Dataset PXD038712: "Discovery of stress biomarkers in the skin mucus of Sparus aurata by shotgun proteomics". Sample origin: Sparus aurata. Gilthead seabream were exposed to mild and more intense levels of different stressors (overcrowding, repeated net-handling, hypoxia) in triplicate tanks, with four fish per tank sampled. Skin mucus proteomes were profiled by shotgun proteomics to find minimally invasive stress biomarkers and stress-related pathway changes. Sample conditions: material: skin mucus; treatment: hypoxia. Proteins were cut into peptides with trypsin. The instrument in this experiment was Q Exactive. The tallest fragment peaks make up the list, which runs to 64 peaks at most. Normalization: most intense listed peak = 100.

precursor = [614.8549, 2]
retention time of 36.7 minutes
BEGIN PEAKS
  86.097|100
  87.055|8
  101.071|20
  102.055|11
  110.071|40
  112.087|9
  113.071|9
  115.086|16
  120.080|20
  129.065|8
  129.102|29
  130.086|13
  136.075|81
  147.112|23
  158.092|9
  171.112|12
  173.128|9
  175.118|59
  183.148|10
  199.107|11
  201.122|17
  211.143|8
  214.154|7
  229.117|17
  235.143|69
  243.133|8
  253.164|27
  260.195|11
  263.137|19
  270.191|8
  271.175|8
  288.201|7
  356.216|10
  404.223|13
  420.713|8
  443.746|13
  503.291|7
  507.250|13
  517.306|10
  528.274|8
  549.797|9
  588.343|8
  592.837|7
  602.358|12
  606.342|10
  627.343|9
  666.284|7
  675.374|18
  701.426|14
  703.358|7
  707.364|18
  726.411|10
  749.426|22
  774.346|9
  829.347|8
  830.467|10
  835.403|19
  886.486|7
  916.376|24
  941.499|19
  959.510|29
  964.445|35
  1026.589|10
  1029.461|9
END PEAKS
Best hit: LREEVVTNIR 0.99
Explained intensity: 34%; Precursor neutral mass: 1227.695 Da
Assigned peaks:
  175.118 y1
  288.201 y2
  503.291 y4
  602.358 y5
  701.426 y6
  830.467 y7
  959.510 y8
  270.191 b2
  528.274 b4
  627.343 b5
  726.411 b6
  941.499 b8
  158.092 y1-NH3
  271.175 y2-NH3
  549.797 y9-NH3++
  253.164 b2-NH3
  606.342 precursor-NH3++
  86.097 imm. L/I
  87.055 imm. N
  102.055 imm. E
  112.087 imm. R-NH3